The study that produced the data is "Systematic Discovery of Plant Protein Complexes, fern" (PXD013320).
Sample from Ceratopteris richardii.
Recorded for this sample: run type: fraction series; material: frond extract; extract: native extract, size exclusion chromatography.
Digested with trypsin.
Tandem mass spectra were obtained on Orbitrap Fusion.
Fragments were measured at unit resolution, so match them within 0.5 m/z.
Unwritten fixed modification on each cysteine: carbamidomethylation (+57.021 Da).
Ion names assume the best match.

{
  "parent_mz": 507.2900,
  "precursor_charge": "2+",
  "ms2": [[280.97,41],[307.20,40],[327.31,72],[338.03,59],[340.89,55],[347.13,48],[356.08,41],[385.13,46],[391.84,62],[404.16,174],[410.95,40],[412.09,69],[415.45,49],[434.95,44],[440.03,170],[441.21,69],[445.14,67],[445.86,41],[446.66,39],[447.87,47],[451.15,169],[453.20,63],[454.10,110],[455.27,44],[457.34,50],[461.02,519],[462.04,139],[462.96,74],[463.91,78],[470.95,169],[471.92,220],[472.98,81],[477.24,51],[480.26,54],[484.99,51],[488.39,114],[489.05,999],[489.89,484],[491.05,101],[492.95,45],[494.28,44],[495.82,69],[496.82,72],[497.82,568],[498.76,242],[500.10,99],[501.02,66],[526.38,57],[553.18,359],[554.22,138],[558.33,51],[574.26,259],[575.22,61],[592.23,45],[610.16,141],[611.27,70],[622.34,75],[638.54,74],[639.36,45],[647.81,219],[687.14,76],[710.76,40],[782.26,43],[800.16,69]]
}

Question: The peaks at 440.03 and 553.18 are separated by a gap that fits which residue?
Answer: The two peaks differ by 113.15; this matches leucine or isoleucine (L/I), residue mass 113.08.

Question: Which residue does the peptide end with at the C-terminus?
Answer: R, that is, arginine.

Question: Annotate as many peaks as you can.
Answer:
  347.13 y3+ +DGR
  404.16 y4+ +G
  461.02 y5+ +G
  574.26 y6+ +L
  687.14 y7+ +L
  440.03 b5+
  553.18 b6+ +L
  610.16 b7+ +G
  592.23 b7-H2O+
  497.82 p-H2O++
  441.21 b5+ isotope
  462.04 y5+ isotope
  554.22 b6+ isotope
  575.22 y6+ isotope
  611.27 b7+ isotope

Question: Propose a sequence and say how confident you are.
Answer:
- GGVLLLGGDGR, 0.99

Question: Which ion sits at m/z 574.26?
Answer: Ion: y6+. m/z: 574.26. Corresponds to the last 6 residues (LGGDGR), charge 1+.

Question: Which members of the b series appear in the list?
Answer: b5, b6 and b7.